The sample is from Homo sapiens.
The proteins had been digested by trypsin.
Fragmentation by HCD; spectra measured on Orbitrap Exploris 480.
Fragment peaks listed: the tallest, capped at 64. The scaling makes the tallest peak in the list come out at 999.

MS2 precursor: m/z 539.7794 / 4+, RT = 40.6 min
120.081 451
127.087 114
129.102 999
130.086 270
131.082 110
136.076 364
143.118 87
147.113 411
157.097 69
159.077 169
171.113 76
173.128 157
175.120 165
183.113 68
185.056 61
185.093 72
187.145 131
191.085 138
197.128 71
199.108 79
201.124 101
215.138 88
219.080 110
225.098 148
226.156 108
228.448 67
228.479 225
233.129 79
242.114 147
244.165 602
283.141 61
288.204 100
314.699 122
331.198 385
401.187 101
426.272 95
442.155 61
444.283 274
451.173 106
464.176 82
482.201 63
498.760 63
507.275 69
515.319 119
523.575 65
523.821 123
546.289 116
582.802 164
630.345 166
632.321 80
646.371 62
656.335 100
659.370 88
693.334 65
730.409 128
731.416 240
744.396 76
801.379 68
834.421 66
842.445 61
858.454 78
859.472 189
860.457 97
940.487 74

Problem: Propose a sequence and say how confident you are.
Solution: ASTLVHKPQSDFTNDALSPK [near certain]

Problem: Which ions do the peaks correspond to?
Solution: 129.102 is y1-18 | 244.165 is y2 | 120.081 is imm. F | 147.113 is y1 | 331.198 is y3 | 444.283 is y4 | 130.086 is y1-17 | 159.077 is b2 | 630.345 is y6 | 582.802 is b11^2+ | 242.114 is b3-18 | 515.319 is y5 | 131.082 is a2 | 226.156 is y2-18 | 656.335 is b12^2+ | 426.272 is y4-18 | 744.396 is y7 | 940.487 is y17-17^2+ | 157.097 is y3-18^2+

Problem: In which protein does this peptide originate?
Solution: Histone-lysine N-methyltransferase, H3 lysine-36 specific (NSD1, Q96L73), residues 735 to 754.

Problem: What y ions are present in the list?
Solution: y1, y2, y3, y4, y5, y6 and y7.

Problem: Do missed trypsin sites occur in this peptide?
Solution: Zero.